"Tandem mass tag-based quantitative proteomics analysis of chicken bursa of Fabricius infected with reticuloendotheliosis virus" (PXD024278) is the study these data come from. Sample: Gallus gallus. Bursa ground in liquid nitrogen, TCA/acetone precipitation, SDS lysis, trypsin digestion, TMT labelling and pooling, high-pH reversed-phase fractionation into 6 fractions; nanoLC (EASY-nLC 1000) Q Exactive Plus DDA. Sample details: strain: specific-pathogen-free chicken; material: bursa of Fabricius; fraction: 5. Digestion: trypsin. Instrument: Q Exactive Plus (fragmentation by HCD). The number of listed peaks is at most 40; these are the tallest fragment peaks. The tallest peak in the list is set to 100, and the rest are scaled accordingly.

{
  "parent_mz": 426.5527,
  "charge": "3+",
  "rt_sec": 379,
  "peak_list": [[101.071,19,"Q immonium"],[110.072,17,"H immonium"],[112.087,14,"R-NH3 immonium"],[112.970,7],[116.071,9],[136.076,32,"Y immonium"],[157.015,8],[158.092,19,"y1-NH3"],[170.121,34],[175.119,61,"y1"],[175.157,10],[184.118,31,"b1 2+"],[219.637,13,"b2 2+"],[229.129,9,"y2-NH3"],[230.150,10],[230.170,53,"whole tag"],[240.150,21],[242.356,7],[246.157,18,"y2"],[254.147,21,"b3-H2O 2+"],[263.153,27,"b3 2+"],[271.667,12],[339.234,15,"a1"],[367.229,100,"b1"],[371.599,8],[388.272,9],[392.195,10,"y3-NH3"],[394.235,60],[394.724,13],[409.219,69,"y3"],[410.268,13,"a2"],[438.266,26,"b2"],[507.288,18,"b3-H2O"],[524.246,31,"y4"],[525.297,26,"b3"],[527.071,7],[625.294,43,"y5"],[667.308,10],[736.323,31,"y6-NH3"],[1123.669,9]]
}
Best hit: (+229.16)-HASQTDYAR
Certainty: high
Next best: none
PTMs: a TMT 6/10/11-plex tag on the N-terminus
Calculated monoisotopic mass: 1276.6363 Da
Error: -0.0 ppm
Explained intensity: 75%
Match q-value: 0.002
Measured neutral mass: 1276.636 Da
Peptide ends: one end was not made by the enzyme
Order not fixed by the main ion series: none